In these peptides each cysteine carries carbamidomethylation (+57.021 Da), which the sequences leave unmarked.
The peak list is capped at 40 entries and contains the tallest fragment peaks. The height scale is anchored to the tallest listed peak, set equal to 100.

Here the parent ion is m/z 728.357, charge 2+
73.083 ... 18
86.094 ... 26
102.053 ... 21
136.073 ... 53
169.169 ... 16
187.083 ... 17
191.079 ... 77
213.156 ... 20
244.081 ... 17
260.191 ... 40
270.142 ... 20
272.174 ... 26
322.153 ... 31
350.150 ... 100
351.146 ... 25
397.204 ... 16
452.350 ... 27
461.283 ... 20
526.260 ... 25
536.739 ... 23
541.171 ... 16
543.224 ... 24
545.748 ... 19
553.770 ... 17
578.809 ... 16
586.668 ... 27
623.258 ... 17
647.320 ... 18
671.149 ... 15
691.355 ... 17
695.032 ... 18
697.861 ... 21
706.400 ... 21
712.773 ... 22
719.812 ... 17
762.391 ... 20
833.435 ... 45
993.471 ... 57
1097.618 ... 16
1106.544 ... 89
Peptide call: YWLCAATENSIK [very likely, 90%]
PTMs: only the fixed ones
Calculated monoisotopic mass: 1454.6864 Da
Matched intensity: 47%
Bonds covered: 6 of 11
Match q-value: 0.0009
Observed mass: 1454.699 Da
Order not shown by the fragments: Y1-W2, T7-S10, I11-K12
Fragment ions: 86.094 is immonium L/I | 102.053 is immonium E | 136.073 is immonium Y | 260.191 is y2 | 322.153 is a2 | 350.150 is b2 | 553.770 is y10++ | 623.258 is b4 | 691.355 is y6 | 762.391 is y7 | 833.435 is y8 | 993.471 is y9 | 1106.544 is y10

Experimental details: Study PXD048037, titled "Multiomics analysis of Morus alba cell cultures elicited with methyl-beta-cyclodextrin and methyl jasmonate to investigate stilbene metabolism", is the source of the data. organism=Morus alba. Sample details: material: suspension culture cells; extract: total protein, phenol extraction, tryptic digest. Protease used: trypsin. Acquired on 6550 iFunnel Q-TOF LC/MS with CID.